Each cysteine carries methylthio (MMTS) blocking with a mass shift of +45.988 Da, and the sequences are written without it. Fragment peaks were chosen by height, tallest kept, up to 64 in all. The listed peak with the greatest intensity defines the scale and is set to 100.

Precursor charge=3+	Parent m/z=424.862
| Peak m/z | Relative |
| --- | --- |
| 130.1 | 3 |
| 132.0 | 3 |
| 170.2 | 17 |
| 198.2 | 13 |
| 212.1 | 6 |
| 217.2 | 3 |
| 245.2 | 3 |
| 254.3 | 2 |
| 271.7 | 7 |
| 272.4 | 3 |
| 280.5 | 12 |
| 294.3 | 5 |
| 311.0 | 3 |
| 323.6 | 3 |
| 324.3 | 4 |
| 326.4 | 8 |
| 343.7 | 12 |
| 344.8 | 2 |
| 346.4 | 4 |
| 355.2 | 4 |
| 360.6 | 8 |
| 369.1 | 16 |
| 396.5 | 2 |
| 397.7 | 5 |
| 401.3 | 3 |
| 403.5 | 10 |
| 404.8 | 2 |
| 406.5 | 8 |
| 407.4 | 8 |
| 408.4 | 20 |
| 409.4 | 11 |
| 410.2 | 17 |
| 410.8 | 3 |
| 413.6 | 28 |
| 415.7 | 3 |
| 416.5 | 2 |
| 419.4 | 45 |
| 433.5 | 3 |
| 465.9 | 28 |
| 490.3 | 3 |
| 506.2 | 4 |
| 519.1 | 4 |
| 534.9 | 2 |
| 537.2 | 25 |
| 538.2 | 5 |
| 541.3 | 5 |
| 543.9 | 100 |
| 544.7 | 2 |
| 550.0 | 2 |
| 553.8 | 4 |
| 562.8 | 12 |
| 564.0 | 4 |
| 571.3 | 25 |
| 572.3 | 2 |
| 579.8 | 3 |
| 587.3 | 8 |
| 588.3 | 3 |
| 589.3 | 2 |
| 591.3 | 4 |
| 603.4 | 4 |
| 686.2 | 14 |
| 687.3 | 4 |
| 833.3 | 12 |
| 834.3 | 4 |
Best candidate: WRPFCENFK, secure, 99%
Explained intensity: 40% | Bonds covered: 6 of 8 | Organism: Bemisia tabaci | Observed mass: 1271.564 Da
Peak labels: y1-NH3 (130.1) | y5^2+ (343.7) | b5^2+ (369.1) | y7^2+ (465.9) | b7^2+ (490.3) | y4 (537.2) | y4 M+1 (538.2) | y8^2+ (543.9) | b4 (587.3) | b4 M+1 (588.3) | y5 (686.2) | y5 M+1 (687.3) | y6 (833.3) | y6 M+1 (834.3)

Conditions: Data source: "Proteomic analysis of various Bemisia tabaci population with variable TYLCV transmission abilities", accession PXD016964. Sample species: Bemisia tabaci. Experimental condition: material: whole adult insects; medium: cotton seedlings. The digesting enzyme was trypsin. The mass spectrometer was LTQ Orbitrap Velos. Fragments were measured at unit resolution, so match them within 0.5 m/z.